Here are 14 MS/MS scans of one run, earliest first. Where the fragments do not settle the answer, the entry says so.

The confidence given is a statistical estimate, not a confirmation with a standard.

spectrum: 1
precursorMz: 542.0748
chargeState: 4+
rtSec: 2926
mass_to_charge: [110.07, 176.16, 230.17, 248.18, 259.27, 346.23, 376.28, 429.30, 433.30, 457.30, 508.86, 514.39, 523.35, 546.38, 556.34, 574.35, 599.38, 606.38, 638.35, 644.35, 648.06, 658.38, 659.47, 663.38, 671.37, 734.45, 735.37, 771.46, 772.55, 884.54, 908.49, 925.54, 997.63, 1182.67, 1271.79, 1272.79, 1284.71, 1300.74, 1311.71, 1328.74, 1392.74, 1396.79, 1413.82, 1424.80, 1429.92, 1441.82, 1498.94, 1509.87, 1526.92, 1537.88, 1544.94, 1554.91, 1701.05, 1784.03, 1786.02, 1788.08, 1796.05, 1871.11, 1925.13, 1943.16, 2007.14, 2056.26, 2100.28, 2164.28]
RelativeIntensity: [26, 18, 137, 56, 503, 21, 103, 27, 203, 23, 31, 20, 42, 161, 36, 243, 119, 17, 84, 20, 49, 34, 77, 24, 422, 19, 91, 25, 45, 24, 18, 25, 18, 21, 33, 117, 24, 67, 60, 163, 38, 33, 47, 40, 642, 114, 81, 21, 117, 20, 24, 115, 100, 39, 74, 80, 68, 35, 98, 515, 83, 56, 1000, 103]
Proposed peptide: [TMT6plex]-M[Oxidation]SRN[Deamidated]GK[TMT6plex]NELLLGK[TMT6plex] picked at isotope +1
Probability correct: 0.90
Close rivals: none close
Peak identities:
m/z 376.28: y1
m/z 433.30: y2
m/z 546.38: y3
m/z 659.47: y4
m/z 772.55: y5
m/z 1429.92: y9
m/z 1544.94: y10
m/z 1701.05: y11
m/z 1788.08: y12
m/z 735.37: b4
m/z 1392.74: b8
m/z 997.63: y7-H2O
m/z 556.34: b3-CH4SO
m/z 671.37: b4-CH4SO
m/z 1328.74: b8-CH4SO
m/z 1441.82: b9-CH4SO
m/z 1554.91: b10-CH4SO
m/z 2164.28: precursor
m/z 658.38: GK[TMT6plex]NE internal
m/z 230.17: whole tag

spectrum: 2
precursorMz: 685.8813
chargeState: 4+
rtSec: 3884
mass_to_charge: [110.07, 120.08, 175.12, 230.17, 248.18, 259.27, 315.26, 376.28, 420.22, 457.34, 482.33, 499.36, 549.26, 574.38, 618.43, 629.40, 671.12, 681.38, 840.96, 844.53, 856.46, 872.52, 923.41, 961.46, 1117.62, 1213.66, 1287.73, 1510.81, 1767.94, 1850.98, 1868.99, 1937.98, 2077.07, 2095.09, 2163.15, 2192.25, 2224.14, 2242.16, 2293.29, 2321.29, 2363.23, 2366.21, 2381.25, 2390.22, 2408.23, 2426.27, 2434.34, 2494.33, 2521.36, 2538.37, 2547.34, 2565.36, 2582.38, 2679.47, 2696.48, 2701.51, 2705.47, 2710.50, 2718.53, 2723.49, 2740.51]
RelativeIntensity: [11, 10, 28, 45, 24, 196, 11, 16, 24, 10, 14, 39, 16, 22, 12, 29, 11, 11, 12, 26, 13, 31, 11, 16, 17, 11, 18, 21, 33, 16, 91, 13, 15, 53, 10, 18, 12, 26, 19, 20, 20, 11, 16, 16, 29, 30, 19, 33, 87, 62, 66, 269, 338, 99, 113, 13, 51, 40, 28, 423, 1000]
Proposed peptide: [TMT6plex]-IRFPETSGIGIK[TMT6plex]PVSEEGTSR plus a sodium ion in place of a proton (+21.982 Da), site not determined
Probability correct: 0.90
Close rivals: none close
Peak identities:
m/z 175.12: y1
m/z 420.22: y4
m/z 549.26: y5
m/z 1510.81: y12
m/z 840.96: y14(2+)
m/z 1767.94: y15
m/z 1868.99: y16
m/z 2095.09: y18
m/z 2242.16: y19
m/z 499.36: b2
m/z 872.52: b5
m/z 1117.62: b8
m/z 1287.73: b10
m/z 2192.25: b16
m/z 2321.29: b17
m/z 1850.98: y16-H2O
m/z 2077.07: y18-H2O
m/z 2224.14: y19-H2O
m/z 2381.25: y20-NH3
m/z 482.33: b2-NH3
m/z 629.40: b3-NH3
m/z 315.26: a1
m/z 618.43: a3
m/z 844.53: a5
m/z 2293.29: a17
m/z 681.38: precursor-H2O(4+)
m/z 2740.51: precursor
m/z 120.08: imm F
m/z 230.17: whole tag

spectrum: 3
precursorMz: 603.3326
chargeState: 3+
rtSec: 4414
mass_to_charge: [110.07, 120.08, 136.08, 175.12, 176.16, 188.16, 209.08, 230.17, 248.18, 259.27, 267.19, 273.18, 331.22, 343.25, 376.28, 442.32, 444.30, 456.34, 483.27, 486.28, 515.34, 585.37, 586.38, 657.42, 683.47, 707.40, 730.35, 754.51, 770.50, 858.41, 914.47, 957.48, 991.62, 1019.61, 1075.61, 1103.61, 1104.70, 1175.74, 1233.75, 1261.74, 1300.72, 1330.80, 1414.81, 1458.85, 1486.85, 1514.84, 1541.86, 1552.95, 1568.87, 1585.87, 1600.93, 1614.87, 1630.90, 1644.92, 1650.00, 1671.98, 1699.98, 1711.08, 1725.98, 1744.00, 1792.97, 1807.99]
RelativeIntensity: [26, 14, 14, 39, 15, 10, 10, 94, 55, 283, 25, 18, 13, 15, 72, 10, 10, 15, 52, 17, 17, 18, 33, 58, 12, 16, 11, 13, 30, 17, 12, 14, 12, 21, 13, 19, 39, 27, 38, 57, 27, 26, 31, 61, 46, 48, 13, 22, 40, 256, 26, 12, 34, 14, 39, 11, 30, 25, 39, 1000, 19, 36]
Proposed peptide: [TMT6plex]-TIAAALVQIEPGAM[Oxidation]R with a sodium ion in place of a proton (+21.982 Da) (unlocalised)
Probability correct: 0.35
Close rivals: none close
Peak identities:
m/z 175.12: y1
m/z 331.22: b1
m/z 444.30: b2
m/z 515.34: b3
m/z 586.38: b4
m/z 657.42: b5
m/z 770.50: b6
m/z 1261.74: b10
m/z 1486.85: b13
m/z 483.27: y5-CH4SO
m/z 1233.75: a10
m/z 1458.85: a13
m/z 1807.99: precursor
m/z 230.17: whole tag

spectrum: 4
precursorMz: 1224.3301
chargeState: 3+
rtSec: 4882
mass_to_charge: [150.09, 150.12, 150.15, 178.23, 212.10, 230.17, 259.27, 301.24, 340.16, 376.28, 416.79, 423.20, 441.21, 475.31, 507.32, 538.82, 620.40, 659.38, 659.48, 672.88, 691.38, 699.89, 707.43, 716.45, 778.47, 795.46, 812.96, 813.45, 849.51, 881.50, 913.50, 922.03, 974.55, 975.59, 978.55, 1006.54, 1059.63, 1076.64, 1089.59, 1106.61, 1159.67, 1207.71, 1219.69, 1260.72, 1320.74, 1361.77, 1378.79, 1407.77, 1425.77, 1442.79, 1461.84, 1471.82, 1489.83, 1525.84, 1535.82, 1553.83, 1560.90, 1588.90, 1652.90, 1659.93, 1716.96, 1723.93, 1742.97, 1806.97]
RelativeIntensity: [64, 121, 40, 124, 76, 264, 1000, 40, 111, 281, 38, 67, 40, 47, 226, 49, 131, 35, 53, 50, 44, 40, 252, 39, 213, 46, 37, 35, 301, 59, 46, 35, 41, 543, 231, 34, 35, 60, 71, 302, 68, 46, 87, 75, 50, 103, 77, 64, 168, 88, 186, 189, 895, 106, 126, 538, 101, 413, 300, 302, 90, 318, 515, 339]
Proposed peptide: [TMT6plex]-SSVK[TMT6plex]DTM[Oxidation]TTQVATVSPNQTIQEAASLMK[TMT6plex] picked at isotope +1
Probability correct: 0.95
Close rivals: none close
Peak identities:
m/z 376.28: y1
m/z 507.32: y2
m/z 620.40: y3
m/z 707.43: y4
m/z 778.47: y5
m/z 849.51: y6
m/z 978.55: y7
m/z 1106.61: y8
m/z 1219.69: y9
m/z 1320.74: y10
m/z 975.59: b5
m/z 1076.64: b6
m/z 538.82: b6(2+)
m/z 1425.77: b9
m/z 1553.83: b10
m/z 1652.90: b11
m/z 1723.93: b12
m/z 1089.59: y8-NH3
m/z 1159.67: b7-CH4SO
m/z 1260.72: b8-CH4SO
m/z 1361.77: b9-CH4SO
m/z 1407.77: b9-H2O
m/z 1489.83: b10-CH4SO
m/z 1535.82: b10-H2O
m/z 1588.90: b11-CH4SO
m/z 1659.93: b12-CH4SO
m/z 1806.97: b13-H2O
m/z 475.31: a3
m/z 1525.84: a10
m/z 212.10: PN internal
m/z 340.16: PNQ internal
m/z 441.21: PNQT internal
m/z 230.17: whole tag

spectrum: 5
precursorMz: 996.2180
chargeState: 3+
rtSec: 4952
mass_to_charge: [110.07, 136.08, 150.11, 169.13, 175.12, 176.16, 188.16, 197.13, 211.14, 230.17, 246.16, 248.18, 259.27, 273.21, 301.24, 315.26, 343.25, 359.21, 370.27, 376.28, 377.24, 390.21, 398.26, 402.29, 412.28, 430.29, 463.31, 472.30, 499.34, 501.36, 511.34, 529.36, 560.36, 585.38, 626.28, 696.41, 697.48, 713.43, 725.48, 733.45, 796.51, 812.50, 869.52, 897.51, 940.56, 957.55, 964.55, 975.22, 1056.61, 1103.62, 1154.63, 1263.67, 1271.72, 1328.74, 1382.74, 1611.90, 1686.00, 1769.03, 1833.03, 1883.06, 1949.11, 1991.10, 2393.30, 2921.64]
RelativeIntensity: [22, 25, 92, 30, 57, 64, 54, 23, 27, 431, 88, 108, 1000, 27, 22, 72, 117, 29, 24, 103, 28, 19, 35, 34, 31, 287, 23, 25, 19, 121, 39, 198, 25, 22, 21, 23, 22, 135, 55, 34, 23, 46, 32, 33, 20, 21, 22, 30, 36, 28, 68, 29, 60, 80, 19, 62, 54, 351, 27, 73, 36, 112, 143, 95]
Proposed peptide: [TMT6plex]-LSVPVAGGEN[Deamidated]M[Oxidation]K[TMT6plex]GPAQYVPLLSQR
Probability correct: 0.90
Close rivals: none close
Peak identities:
m/z 175.12: y1
m/z 390.21: y3
m/z 713.43: y6
m/z 812.50: y7
m/z 1103.62: y9
m/z 1271.72: y11
m/z 1328.74: y12
m/z 1686.00: y13
m/z 1833.03: y14
m/z 343.25: b1
m/z 430.29: b2
m/z 529.36: b3
m/z 725.48: b5
m/z 796.51: b6
m/z 1154.63: b10
m/z 696.41: y6-NH3
m/z 957.55: y8-H2O
m/z 1769.03: y14-CH4SO
m/z 412.28: b2-H2O
m/z 511.34: b3-H2O
m/z 315.26: a1
m/z 402.29: a2
m/z 501.36: a3
m/z 697.48: a5
m/z 136.08: imm Y
m/z 230.17: whole tag

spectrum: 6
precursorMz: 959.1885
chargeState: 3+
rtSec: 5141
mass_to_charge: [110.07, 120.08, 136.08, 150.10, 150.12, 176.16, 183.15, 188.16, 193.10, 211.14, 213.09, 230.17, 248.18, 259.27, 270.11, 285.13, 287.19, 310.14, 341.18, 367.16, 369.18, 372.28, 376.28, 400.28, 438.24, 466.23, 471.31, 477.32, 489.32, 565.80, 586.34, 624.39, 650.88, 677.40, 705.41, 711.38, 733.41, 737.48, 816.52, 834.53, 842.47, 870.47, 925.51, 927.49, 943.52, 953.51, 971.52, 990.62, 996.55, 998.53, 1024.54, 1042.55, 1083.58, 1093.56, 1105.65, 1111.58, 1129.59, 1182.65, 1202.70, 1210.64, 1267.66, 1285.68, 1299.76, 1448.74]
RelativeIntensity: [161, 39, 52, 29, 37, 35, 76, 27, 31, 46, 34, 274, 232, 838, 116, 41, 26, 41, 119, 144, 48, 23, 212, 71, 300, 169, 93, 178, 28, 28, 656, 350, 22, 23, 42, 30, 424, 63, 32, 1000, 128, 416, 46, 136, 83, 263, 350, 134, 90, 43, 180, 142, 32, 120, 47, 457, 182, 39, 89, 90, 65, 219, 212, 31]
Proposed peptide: [TMT6plex]-GLADFHTASVGYQPPN[Deamidated]GVPIFTK[TMT6plex]
Probability correct: 0.99
Close rivals: none close
Peak identities:
m/z 376.28: y1
m/z 477.32: y2
m/z 624.39: y3
m/z 737.48: y4
m/z 834.53: y5
m/z 990.62: y7
m/z 1105.65: y8
m/z 1202.70: y9
m/z 1299.76: y10
m/z 287.19: b1
m/z 400.28: b2
m/z 471.31: b3
m/z 586.34: b4
m/z 733.41: b5
m/z 870.47: b6
m/z 971.52: b7
m/z 1042.55: b8
m/z 1129.59: b9
m/z 1285.68: b11
m/z 1448.74: b12
m/z 816.52: y5-H2O
m/z 1024.54: b8-H2O
m/z 1111.58: b9-H2O
m/z 1210.64: b10-H2O
m/z 1267.66: b11-H2O
m/z 372.28: a2
m/z 705.41: a5
m/z 842.47: a6
m/z 943.52: a7
m/z 953.51: precursor-NH3(3+)
m/z 183.15: PI-CO internal
m/z 211.14: PI internal
m/z 213.09: PN[Deamidated] internal
m/z 270.11: PN[Deamidated]G internal
m/z 285.13: FH internal
m/z 310.14: PPN[Deamidated] internal
m/z 367.16: PPN[Deamidated]G internal
m/z 369.18: PN[Deamidated]GV internal
m/z 466.23: PPN[Deamidated]GV internal
m/z 110.07: imm H
m/z 120.08: imm F
m/z 136.08: imm Y
m/z 230.17: whole tag

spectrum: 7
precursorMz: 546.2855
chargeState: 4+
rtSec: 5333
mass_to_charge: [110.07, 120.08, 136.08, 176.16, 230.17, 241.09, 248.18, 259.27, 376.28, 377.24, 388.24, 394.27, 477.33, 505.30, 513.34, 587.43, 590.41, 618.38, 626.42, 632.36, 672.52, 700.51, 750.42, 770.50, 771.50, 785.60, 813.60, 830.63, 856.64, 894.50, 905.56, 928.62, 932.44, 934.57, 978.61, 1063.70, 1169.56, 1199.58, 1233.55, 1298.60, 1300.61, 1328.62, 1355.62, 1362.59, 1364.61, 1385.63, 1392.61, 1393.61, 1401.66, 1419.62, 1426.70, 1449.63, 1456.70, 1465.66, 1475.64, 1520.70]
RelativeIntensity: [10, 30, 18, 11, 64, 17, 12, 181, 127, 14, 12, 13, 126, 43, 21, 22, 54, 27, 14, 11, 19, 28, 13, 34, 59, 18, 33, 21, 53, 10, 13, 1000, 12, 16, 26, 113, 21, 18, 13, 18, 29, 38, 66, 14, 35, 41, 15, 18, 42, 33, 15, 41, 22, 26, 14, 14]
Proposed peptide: [TMT6plex]-FQLFEM[Oxidation]PSETVLTK[TMT6plex], carrying a calcium ion in place of two protons (+37.947 Da) at an undetermined site
Probability correct: 0.90
Close rivals: none close
Peak identities:
m/z 376.28: y1
m/z 477.33: y2
m/z 590.41: y3
m/z 377.24: b1
m/z 505.30: b2
m/z 618.38: b3
m/z 932.44: b5
m/z 1392.61: b9
m/z 1475.64: b10-H2O
m/z 1364.61: a9
m/z 120.08: imm F
m/z 230.17: whole tag
m/z 1393.61: b9 M+1

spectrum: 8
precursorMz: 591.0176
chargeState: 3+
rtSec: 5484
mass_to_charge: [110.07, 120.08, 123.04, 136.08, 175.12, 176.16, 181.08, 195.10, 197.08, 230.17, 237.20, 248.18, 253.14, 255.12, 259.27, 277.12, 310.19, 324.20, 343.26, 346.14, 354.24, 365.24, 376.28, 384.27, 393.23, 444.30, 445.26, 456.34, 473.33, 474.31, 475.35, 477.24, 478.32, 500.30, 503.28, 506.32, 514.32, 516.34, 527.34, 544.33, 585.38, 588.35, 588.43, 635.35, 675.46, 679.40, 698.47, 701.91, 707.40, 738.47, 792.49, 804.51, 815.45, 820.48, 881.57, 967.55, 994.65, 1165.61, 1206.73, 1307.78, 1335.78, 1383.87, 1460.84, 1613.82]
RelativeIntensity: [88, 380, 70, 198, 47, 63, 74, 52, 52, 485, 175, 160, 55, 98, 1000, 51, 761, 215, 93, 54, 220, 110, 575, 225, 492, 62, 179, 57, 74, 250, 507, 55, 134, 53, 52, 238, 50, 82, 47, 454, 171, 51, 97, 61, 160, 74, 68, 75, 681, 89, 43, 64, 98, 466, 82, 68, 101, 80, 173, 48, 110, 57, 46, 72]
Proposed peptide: [TMT6plex]-SQVYLFESLVK[TMT6plex]
Probability correct: 0.99
Close rivals: none close
Peak identities:
m/z 376.28: y1
m/z 475.35: y2
m/z 588.43: y3
m/z 675.46: y4
m/z 804.51: y5
m/z 445.26: b2
m/z 544.33: b3
m/z 707.40: b4
m/z 820.48: b5
m/z 967.55: b6
m/z 1165.61: b8-H2O
m/z 516.34: a3
m/z 679.40: a4
m/z 792.49: a5
m/z 120.08: imm F
m/z 136.08: imm Y
m/z 230.17: whole tag

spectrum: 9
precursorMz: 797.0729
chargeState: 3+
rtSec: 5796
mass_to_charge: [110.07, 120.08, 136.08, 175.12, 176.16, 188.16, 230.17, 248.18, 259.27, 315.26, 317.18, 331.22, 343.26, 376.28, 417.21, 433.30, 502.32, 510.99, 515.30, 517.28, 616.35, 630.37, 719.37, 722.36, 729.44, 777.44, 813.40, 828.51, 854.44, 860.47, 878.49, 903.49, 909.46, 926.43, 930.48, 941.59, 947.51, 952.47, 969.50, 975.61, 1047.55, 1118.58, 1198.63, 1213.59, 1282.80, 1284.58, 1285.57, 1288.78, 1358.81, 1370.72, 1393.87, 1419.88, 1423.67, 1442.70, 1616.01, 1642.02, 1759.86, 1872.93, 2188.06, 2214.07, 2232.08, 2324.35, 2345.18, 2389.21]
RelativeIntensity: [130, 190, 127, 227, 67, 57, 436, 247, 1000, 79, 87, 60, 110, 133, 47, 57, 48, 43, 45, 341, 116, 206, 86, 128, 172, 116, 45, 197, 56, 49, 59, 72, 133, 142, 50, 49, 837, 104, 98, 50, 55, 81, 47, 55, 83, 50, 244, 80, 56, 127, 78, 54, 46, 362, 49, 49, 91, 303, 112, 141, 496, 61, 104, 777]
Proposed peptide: [TMT6plex]-TADLFTAPSATDPTFALGWR, carrying a sodium ion in place of a proton (+21.982 Da) at an undetermined site
Probability correct: 0.40
Close rivals: none close
Peak identities:
m/z 175.12: y1
m/z 947.51: y8
m/z 1872.93: y17
m/z 331.22: b1
m/z 517.28: b3
m/z 630.37: b4
m/z 777.44: b5
m/z 878.49: b6
m/z 1442.70: b12
m/z 1423.67: y13-NH3
m/z 860.47: b6-H2O
m/z 2389.21: precursor
m/z 417.21: FTAP internal
m/z 120.08: imm F
m/z 230.17: whole tag

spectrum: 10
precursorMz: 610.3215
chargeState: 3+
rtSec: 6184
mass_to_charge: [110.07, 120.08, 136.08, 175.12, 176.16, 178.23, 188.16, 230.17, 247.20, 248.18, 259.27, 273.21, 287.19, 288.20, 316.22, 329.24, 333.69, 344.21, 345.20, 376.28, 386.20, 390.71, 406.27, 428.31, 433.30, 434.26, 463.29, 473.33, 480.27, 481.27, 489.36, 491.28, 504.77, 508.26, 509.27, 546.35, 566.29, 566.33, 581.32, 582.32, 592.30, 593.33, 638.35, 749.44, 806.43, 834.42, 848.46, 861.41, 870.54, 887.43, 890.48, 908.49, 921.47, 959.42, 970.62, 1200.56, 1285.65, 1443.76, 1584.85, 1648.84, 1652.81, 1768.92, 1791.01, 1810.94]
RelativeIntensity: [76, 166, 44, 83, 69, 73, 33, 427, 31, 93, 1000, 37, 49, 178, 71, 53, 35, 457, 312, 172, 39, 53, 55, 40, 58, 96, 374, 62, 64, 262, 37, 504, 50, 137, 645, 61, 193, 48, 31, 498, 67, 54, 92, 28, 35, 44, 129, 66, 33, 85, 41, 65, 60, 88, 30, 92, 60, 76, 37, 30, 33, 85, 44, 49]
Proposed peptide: [TMT6plex]-NFFPADLQLIDLR + a calcium ion in place of two protons (+37.947 Da) (site open)
Probability correct: 0.90
Close rivals: none close
Peak identities:
m/z 175.12: y1
m/z 288.20: y2
m/z 870.54: y7
m/z 344.21: b1
m/z 491.28: b2
m/z 638.35: b3
m/z 959.42: b6
m/z 1200.56: b8
m/z 386.20: y3-NH3
m/z 316.22: a1
m/z 463.29: a2
m/z 120.08: imm F
m/z 230.17: whole tag

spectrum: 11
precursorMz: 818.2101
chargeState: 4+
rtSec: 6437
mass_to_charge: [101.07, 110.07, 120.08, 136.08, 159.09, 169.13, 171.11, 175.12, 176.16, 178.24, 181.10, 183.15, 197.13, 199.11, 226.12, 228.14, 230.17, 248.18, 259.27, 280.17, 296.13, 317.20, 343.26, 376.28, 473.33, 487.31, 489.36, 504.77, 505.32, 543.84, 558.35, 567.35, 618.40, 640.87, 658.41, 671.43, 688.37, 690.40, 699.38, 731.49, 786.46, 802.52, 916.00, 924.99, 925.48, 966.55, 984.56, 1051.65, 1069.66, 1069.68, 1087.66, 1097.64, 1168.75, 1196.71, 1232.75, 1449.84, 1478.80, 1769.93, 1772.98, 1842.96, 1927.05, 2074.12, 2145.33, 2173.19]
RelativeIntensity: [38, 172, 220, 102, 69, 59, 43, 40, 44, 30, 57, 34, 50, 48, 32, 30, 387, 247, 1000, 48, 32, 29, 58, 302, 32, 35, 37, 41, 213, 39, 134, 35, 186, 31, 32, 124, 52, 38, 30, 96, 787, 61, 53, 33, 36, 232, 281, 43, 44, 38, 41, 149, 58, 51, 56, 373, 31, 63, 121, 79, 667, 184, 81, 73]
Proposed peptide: [TMT6plex]-LSQLDPTIVFPGHGEPITSVQALIEK[TMT6plex] with a sodium ion in place of a proton (+21.982 Da); the site is not settled
Probability correct: 0.90
Close rivals: none close
Peak identities:
m/z 376.28: y1
m/z 505.32: y2
m/z 618.40: y3
m/z 731.49: y4
m/z 802.52: y5
m/z 1772.98: y14
m/z 1927.05: y16
m/z 2074.12: y17
m/z 2173.19: y18
m/z 343.26: b1
m/z 558.35: b3
m/z 671.43: b4
m/z 786.46: b5
m/z 984.56: b7
m/z 1097.64: b8
m/z 1196.71: b9
m/z 1842.96: b15
m/z 487.31: y2-H2O
m/z 966.55: b7-H2O
m/z 171.11: PT-CO internal
m/z 181.10: PT-H2O internal
m/z 199.11: PT internal
m/z 228.14: VQ internal
m/z 101.07: imm Q
m/z 110.07: imm H
m/z 120.08: imm F
m/z 230.17: whole tag

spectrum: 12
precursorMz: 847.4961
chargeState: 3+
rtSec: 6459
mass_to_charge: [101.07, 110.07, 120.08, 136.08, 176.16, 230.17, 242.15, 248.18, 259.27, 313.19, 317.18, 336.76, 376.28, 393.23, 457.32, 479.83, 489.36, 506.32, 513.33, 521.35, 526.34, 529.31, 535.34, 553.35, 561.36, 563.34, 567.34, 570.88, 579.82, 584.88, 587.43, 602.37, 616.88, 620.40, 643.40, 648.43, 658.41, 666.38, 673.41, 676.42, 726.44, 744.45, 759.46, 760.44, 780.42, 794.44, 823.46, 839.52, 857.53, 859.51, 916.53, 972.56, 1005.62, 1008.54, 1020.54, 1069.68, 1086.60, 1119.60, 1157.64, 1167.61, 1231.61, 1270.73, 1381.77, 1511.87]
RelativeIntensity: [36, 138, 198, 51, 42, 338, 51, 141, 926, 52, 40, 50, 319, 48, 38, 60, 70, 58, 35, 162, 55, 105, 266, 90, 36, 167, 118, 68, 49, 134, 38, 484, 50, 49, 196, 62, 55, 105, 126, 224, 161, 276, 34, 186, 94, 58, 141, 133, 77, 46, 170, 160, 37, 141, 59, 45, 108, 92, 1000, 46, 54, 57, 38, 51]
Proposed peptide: [TMT6plex]-ATQITLN[Deamidated]NALQLIGVSAPEK[TMT6plex]
Probability correct: 0.98
Close rivals: none close
Peak identities:
m/z 376.28: y1
m/z 602.37: y3
m/z 673.41: y4
m/z 760.44: y5
m/z 859.51: y6
m/z 916.53: y7
m/z 643.40: b4
m/z 744.45: b5
m/z 857.53: b6
m/z 972.56: b7
m/z 1086.60: b8
m/z 1157.64: b9
m/z 1270.73: b10
m/z 1511.87: b12
m/z 563.34: y9-NH3(2+)
m/z 726.44: b5-H2O
m/z 839.52: b6-H2O
m/z 1381.77: b11-NH3
m/z 242.15: QI internal
m/z 313.19: ALQ internal
m/z 101.07: imm Q
m/z 230.17: whole tag

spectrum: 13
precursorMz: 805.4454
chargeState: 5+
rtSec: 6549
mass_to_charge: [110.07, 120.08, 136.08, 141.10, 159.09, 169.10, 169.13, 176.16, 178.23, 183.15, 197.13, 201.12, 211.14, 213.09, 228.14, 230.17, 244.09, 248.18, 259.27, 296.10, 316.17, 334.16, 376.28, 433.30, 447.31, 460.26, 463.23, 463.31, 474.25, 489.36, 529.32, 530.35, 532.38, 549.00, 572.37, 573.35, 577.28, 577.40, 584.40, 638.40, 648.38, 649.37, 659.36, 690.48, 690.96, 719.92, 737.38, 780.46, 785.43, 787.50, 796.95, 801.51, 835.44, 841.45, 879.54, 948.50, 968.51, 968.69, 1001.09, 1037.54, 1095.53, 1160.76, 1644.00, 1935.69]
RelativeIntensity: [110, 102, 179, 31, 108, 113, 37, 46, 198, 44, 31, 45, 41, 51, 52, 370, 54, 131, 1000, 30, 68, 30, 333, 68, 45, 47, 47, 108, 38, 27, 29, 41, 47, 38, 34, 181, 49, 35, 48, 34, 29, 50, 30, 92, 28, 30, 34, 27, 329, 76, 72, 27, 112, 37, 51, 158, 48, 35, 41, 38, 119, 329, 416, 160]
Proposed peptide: [TMT6plex]-ETLPDYM[Oxidation]IPAFWVTLNELPVTAN[Deamidated]GK[TMT6plex]VDRK[TMT6plex] picked at isotope +1
Probability correct: 0.70
Close rivals: [TMT6plex]-ETLPDYM[Oxidation]IPAFWVTLN[Deamidated]ELPVTAN[Deamidated]GK[TMT6plex]VDRK[TMT6plex] 0.15
Peak identities for the leading candidate:
m/z 376.28: y1
m/z 532.38: y2
m/z 1160.76: y6
m/z 638.40: y7(2+)
m/z 1644.00: y11
m/z 460.26: b2
m/z 573.35: b3
m/z 785.43: b5
m/z 948.50: b6
m/z 1095.53: b7
m/z 572.37: y6-NH3(2+)
m/z 244.09: AN[Deamidated]G internal
m/z 316.17: PAF internal
m/z 120.08: imm F
m/z 136.08: imm Y
m/z 159.09: imm W
m/z 230.17: whole tag

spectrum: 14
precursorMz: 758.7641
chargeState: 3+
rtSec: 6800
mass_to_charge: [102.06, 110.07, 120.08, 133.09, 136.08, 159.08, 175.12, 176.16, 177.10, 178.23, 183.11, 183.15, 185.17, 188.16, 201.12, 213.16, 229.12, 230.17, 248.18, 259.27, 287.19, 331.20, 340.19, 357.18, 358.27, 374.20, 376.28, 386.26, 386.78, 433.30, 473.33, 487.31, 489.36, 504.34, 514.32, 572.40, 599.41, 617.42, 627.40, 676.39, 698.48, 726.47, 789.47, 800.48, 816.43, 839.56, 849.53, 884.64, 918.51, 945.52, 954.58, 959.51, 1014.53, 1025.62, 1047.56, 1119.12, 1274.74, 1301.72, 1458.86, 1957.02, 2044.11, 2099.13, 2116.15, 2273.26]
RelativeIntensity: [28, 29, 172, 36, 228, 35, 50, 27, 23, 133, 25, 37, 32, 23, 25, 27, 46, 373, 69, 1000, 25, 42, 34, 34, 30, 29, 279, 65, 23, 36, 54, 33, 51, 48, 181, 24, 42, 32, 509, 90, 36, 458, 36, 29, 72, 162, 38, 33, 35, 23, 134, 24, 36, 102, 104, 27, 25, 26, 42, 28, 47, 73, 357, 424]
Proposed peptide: [TMT6plex]-GVEVSDIAELVFFLQK[TMT6plex] with a sodium ion in place of a proton (+21.982 Da) (unlocalised)
Probability correct: 0.40
Close rivals: none close
Peak identities:
m/z 376.28: y1
m/z 504.34: y2
m/z 617.42: y3
m/z 1274.74: y8
m/z 1458.86: y10
m/z 287.19: b1
m/z 386.26: b2
m/z 816.43: b6
m/z 599.41: y3-H2O
m/z 358.27: a2
m/z 487.31: a3
m/z 102.06: imm E
m/z 120.08: imm F
m/z 230.17: whole tag

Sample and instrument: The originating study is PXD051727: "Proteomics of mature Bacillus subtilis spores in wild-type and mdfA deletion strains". The biological material was derived from Bacillus subtilis PY79. For digestion, trypsin was used. The peptides were measured on Orbitrap Fusion.